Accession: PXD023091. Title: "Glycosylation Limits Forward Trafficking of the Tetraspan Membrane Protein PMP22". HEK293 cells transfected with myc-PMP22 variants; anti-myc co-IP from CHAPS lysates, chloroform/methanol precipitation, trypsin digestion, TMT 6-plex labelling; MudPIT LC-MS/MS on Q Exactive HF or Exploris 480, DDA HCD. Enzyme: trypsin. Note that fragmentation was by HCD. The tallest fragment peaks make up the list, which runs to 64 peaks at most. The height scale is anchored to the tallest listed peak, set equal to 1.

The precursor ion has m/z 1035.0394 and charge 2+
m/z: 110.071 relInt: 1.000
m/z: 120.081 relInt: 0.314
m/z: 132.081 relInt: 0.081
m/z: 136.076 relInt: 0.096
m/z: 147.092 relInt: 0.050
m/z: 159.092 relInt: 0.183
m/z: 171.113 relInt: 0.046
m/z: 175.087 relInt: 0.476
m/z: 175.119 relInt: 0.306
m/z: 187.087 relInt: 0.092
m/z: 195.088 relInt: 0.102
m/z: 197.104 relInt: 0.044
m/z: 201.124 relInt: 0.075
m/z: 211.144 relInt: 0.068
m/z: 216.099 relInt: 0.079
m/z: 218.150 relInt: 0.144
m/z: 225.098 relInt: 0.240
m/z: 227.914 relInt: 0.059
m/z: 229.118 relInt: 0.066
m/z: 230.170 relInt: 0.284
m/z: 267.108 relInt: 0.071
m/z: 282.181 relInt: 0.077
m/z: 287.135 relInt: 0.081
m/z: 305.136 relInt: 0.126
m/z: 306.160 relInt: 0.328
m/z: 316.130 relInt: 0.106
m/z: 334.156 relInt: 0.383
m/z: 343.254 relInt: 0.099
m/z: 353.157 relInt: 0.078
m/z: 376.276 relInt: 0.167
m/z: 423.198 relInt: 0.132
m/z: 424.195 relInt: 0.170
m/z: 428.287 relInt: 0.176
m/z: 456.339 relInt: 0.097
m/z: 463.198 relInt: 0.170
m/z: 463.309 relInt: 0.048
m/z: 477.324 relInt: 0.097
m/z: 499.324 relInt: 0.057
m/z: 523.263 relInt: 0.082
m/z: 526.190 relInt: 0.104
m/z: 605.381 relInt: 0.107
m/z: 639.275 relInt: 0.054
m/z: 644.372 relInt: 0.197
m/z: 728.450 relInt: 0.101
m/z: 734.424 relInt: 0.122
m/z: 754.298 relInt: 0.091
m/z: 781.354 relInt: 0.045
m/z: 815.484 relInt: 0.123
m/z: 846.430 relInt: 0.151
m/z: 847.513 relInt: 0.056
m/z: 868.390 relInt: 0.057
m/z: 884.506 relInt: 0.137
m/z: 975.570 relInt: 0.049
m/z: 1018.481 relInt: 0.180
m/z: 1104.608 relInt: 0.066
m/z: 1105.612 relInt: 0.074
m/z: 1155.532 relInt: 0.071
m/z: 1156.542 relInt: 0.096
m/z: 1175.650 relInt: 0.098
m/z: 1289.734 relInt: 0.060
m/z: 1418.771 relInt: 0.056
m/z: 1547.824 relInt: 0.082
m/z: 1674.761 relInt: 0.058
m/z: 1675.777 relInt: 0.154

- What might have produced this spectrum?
  1. HSQAVEELAEQLEQTK(tmt) - near certain, 99%

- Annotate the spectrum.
  376.276: y1; 477.324: y2; 605.381: y3; 734.424: y4; 847.513: y5; 975.570: y6; 1104.608: y7; 1175.650: y8; 225.098: b2; 353.157: b3; 424.195: b4; 523.263: b5; 781.354: b7; 1675.777: b15-H2O; 197.104: a2; 287.135: int SQA; 110.071: immonium H; 230.170: tag ion; 1105.612: y7 13C

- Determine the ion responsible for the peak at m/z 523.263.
  The ion b5 accounts for m/z 523.263: the first 5 residues (HSQAV), charge 1+.

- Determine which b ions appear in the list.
  b2, b3, b4, b5 and b7.

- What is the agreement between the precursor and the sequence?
  Theoretical m/z = 1035.0393, thus error = +0.1 ppm.

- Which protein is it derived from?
  Myosin-9 (MYH9, P35579), residues 1194 to 1209.